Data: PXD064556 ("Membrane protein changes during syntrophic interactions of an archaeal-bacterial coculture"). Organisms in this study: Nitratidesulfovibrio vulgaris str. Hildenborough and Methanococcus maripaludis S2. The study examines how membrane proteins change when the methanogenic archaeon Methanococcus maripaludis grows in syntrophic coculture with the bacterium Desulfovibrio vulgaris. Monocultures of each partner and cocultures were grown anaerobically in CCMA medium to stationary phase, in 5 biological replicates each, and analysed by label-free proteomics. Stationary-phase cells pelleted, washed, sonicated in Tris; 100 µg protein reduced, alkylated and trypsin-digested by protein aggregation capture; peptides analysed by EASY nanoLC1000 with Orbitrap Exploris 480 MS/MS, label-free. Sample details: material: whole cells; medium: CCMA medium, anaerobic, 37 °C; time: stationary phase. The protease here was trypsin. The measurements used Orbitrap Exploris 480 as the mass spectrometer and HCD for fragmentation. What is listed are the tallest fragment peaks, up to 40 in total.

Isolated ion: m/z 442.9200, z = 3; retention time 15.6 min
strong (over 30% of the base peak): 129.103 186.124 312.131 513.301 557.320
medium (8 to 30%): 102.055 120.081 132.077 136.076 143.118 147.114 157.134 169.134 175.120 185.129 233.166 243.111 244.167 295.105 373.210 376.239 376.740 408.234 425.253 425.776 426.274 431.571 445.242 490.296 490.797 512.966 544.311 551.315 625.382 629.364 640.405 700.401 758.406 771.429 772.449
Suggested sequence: NVGGLKDVVNSPK, confident, 99%
Elemental formula: C57H99N17O19
Monoisotopic mass: 1325.7303 Da
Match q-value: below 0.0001
Order not fixed by the main ion series: N1-V2, G3-K6, D7-V8, N10-S11
Fragment annotation: y1-H2O at 129.103, y1 at 147.114, a2 at 186.124, y2 at 244.167, y4 at 445.242, y5 at 544.311, y11²⁺ at 557.320, y7 at 758.406